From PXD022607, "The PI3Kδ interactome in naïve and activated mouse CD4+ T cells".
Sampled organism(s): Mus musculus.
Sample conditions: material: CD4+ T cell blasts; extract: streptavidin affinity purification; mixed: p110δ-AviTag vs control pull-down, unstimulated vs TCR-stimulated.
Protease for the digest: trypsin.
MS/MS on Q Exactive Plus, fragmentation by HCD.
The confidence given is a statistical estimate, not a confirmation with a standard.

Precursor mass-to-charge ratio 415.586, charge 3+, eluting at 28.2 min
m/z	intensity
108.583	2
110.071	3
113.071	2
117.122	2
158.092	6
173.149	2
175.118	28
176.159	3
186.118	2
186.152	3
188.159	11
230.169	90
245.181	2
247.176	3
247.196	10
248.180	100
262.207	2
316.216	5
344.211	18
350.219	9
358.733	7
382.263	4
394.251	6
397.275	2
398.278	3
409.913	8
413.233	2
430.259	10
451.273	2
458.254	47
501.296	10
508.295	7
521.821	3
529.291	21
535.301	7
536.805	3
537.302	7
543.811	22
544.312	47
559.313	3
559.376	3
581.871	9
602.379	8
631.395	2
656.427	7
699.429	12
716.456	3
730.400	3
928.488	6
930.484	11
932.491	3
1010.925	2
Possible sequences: {"(tmt)-NNAPSK(tmt)R": "90%"}
Mods: a TMT 6/10/11-plex tag on the N-terminus and a TMT 6/10/11-plex tag on K6; Formula: C47[13C]8H95N15[15N]2O15; Theoretical neutral mass: 1243.7403 Da; Share of listed intensity explained: 49%; Cleavages seen: 4 of 6; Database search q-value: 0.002; Protein: Unconventional myosin-XVIIIa (Myo18a, Q9JMH9); Protein positions: 1673-1679; Organism: Mus musculus; Stretches of unproven order: P4-K6
Ion assignments:
108.583	2	none
110.071	3	none
113.071	2	none
117.122	2	none
158.092	6	y1-NH3
173.149	2	none
175.118	28	y1
176.159	3	none
186.118	2	none
186.152	3	none
188.159	11	none
230.169	90	intact tag
245.181	2	none
247.176	3	none
247.196	10	none
248.180	100	none
262.207	2	none
316.216	5	a1
344.211	18	b1
350.219	9	y4-NH3++
358.733	7	y4++
382.263	4	none
394.251	6	y5++
397.275	2	none
398.278	3	none
409.913	8	p-NH3+++
413.233	2	none
430.259	10	a2
451.273	2	y6++
458.254	47	b2
501.296	10	a3
508.295	7	none
521.821	3	none
529.291	21	b3
535.301	7	none
536.805	3	none
537.302	7	none
543.811	22	none
544.312	47	none
559.313	3	none
559.376	3	none
581.871	9	none
602.379	8	y3-NH3
631.395	2	none
656.427	7	none
699.429	12	y4-NH3
716.456	3	y4
730.400	3	none
928.488	6	none
930.484	11	none
932.491	3	none
1010.925	2	none